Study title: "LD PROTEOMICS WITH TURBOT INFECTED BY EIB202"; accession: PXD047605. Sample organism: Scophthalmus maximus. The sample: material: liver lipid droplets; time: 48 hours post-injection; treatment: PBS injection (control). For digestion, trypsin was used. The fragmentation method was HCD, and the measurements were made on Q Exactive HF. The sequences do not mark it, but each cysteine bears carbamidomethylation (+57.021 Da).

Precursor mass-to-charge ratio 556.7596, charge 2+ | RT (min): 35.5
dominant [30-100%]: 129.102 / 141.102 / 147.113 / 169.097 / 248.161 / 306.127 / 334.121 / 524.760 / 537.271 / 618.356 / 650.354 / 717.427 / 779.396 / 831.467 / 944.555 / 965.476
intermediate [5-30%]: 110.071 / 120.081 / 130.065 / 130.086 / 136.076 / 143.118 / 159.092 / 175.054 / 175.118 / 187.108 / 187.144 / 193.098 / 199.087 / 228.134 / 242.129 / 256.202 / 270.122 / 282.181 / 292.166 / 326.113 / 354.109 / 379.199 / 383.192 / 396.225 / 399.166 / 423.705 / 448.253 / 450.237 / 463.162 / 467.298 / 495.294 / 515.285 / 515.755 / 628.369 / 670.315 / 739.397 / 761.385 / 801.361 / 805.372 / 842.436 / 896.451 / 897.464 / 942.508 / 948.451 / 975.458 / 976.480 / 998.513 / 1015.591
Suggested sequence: M(ox)WELSAMTK (high, 99%)
Mods: oxidation on M1 | Error: +0.4 ppm | Matched intensity: 47% | Observed mass: 1111.505 Da
Labelled peaks: 129.10 (y1-H2O), 130.09 (y1-NH3), 147.11 (y1), 159.09 (Imm-W), 248.16 (y2), 270.12 (b2-CH4SO), 306.13 (a2), 334.12 (b2), 379.20 (y3), 399.17 (b3-CH4SO), 450.24 (y4), 463.16 (b3), 524.76 (prec-CH4SO^2), 537.27 (y5), 650.35 (y6), 670.32 (b6-CH4SO), 761.39 (y7-H2O), 779.40 (y7), 801.36 (b7-CH4SO), 948.45 (y8-NH3), 965.48 (y8)